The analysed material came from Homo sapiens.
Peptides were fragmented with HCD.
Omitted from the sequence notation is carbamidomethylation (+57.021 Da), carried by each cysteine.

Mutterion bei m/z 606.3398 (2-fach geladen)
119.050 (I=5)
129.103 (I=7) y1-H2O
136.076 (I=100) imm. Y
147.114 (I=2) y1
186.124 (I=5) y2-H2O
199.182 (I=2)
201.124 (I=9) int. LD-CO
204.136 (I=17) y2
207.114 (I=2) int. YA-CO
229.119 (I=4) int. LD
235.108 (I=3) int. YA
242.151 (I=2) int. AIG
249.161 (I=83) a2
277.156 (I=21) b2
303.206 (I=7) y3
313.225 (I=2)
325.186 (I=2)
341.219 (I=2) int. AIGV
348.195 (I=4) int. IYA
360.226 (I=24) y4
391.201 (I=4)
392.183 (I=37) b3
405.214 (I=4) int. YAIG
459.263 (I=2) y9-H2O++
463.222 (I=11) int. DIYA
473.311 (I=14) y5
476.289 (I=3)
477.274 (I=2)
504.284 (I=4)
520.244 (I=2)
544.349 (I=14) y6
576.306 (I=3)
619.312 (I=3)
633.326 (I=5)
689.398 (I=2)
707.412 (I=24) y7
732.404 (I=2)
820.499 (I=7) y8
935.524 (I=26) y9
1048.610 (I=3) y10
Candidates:
- YLDIYAIGVGK - 0.99
Theoretical neutral mass: 1210.6598 Da
Mass error: +4.3 ppm
Matched intensity: 91%
Cleavages seen: 10 of 10
Source protein: Complement C2 (C2, P06681)
Protein's organism: Homo sapiens
Stretches of unproven order: none